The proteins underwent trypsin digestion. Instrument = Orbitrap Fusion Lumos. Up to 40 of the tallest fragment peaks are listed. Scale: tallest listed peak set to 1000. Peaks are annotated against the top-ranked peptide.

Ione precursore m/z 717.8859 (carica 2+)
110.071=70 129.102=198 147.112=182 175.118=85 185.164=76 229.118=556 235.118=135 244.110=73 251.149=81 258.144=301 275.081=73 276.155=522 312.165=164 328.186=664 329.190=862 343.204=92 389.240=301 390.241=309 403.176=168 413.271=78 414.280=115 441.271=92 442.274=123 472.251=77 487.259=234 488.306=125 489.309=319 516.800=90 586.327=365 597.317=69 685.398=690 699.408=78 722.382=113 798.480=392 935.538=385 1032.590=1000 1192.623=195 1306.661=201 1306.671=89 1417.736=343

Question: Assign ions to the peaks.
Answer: 175.118 [y1 +R], 329.190 [y3 +PG], 487.259 [y5 +GT], 586.327 [y6 +V], 685.398 [y7 +V], 343.204 [y7++], 798.480 [y8 +I], 935.538 [y9 +H], 1032.590 [y10 +P], 516.800 [y10++], 1192.623 [y11 +C[+57.0215]], 1306.671 [y12 +N], 403.176 [b3 +KNC[+57.0215]], 312.165 [y3-NH3], 235.118 [int. PH], 251.149 [int. HI], 258.144 [int. VGT], 275.081 [int. NC[+57.0215]], 110.071 [imm(H)]

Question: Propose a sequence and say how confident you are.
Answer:
  KNC[+57.0215]PHIVVGTPGR (confident, 99%)

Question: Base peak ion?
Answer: The ion y10 gives the peak at m/z 1032.590; it corresponds to the last 10 residues (PHIVVGTPGR), charge 1+.

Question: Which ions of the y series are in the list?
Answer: y1, y3, y5, y6, y7, y8, y9, y10, y11 and y12.